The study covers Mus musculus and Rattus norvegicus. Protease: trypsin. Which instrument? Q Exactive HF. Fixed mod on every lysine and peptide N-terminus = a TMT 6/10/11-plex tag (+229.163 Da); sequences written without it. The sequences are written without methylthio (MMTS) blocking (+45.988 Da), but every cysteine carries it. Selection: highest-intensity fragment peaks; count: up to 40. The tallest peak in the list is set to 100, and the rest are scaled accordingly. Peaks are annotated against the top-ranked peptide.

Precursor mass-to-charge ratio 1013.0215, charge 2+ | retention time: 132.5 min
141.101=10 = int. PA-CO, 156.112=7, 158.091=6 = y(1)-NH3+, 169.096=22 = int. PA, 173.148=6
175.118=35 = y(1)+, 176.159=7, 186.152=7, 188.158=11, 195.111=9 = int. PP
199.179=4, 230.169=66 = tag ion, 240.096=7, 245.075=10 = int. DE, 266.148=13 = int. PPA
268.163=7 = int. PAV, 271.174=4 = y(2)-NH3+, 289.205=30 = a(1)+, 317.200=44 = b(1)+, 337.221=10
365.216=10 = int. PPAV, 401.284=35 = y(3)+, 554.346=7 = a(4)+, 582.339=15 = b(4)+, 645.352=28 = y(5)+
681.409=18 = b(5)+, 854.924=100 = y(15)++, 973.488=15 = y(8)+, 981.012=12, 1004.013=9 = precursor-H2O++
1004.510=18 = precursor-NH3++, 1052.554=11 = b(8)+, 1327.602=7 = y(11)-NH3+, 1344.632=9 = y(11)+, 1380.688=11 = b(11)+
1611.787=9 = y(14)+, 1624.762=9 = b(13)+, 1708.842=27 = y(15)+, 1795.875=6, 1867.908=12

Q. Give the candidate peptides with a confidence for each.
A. SPPAVQQDNVDEDLIR
Confidence: near certain